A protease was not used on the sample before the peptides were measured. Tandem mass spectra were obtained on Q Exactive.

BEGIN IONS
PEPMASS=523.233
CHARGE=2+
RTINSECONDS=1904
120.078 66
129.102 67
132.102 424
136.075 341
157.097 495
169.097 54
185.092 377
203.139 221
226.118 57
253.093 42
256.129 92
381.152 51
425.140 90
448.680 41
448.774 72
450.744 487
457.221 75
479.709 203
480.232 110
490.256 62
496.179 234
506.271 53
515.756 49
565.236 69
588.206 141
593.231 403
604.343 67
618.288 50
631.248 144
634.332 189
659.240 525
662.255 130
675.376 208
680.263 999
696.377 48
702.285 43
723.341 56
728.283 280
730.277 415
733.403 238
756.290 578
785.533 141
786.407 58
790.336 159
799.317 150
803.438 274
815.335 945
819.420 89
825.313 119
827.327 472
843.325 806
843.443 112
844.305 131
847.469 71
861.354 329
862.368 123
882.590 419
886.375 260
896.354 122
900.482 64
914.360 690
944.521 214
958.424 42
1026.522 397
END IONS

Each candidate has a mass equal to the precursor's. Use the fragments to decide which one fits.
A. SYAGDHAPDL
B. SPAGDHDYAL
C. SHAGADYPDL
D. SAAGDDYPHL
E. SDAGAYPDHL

Answer: B, SPAGDHDYAL.

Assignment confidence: almost certain, 99%
Matched peaks: {"y1": 132.102, "y2": 203.139, "y5": 618.288, "y7": 790.336, "y9": 958.424, "b2": 185.092, "b3": 256.129, "b6": 565.236, "b7": 680.263, "b8": 843.325, "b9": 914.360, "b7-H2O": 662.255, "b8-H2O": 825.313, "b9-H2O": 896.354, "b9-H2O²⁺": 448.680, "a2": 157.097, "a8": 815.335, "int. PAG": 226.118, "int. AGDH": 381.152, "int. GDHD": 425.140, "int. PAGDHD": 593.231, "imm Y": 136.075}
Probably mixed in: SPQVQRPSF (2+, m/z 523.28): y4 506.271, y5 634.332, b6 696.377, y6 733.403